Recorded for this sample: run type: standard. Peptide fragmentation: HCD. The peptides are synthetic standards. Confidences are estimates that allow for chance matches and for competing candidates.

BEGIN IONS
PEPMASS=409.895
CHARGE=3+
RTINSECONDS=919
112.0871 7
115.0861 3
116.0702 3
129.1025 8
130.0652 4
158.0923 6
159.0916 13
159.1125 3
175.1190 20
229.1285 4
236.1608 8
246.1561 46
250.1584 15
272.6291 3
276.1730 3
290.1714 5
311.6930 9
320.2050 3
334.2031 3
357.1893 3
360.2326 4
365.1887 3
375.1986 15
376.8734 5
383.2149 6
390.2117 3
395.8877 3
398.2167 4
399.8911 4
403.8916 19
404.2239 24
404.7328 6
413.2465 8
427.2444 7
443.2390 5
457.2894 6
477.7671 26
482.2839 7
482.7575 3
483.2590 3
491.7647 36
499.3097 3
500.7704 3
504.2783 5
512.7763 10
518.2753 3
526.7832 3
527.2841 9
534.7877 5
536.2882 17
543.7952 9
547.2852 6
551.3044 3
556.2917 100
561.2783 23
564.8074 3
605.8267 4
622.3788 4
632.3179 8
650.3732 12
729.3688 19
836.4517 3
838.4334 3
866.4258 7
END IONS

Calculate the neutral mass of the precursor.
1226.663 Da, which is the difference m/z − 1.00728 multiplied by 3.

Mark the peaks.
y1 175.12 | y2 246.16 | y3 375.20 | y4 561.28 | y5 632.32 | y6 729.37 | y6^2+ 365.19 | y7^2+ 443.24 | y9^2+ 564.81 | y9^3+ 376.87 | b4 499.31 | b4^2+ 250.16 | b6^2+ 334.20 | b7^2+ 427.24 | b8^2+ 491.76 | b9^2+ 527.28 | y1-NH3 158.09 | y2-NH3 229.13 | y3-H2O 357.19 | y4-NH3^2+ 272.63 | y8-NH3^2+ 512.78 | y9-NH3^2+ 556.29 | b4-NH3 482.28 | b5-NH3^2+ 290.17 | b6-NH3 650.37 | b7-NH3 836.45 | b8-H2O^2+ 482.76 | b9-H2O^2+ 518.28 | a2 159.11 | precursor-H2O^3+ 403.89 | precursor-NH3^3+ 404.22 | immonium R-NH3 112.09 | immonium W 159.09 | b8-H2O^2+ isotope 483.26

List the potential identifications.
VSRRPAWEAR
Confidence: secure, 99%